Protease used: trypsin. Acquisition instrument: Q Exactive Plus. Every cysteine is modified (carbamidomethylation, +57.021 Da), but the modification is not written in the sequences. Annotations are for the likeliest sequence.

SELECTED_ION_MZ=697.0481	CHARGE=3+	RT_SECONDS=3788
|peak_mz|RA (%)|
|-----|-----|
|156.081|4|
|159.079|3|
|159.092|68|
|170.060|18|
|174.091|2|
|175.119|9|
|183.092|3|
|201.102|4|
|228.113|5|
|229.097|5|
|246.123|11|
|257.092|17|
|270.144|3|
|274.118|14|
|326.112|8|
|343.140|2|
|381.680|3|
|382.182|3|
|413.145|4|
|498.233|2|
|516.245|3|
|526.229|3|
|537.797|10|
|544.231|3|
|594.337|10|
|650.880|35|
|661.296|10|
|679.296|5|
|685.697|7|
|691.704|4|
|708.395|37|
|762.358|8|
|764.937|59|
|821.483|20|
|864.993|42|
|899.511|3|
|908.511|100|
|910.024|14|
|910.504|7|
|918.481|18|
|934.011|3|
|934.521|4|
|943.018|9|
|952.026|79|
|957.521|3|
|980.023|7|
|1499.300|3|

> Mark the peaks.
y1+ +R	175.119
y8+	918.481
y9++ +R	537.797
y10++ +L	594.337
y11++ +L	650.880
y12++ +D	708.395
y13++ +L	764.937
y14++ +L	821.483
y15++ +S	864.993
y16++ +S	908.511
y17++ +S	952.026
b2+ +WS	274.118
y16-H2O++	899.511
y17-H2O++	943.018
b3-H2O+	343.140
a2+	246.123
imm. W	159.092

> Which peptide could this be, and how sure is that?
1. WSSSLLDLLRPTFPGMLR (prob. 99%)

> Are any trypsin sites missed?
No site was missed.

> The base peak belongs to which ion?
m/z 908.511, ion y16++, the last 16 residues (SSLLDLLRPTFPGMLR), charge 2+.

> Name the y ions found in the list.
y1, y8, y9, y10, y11, y12, y13, y14, y15, y16 and y17.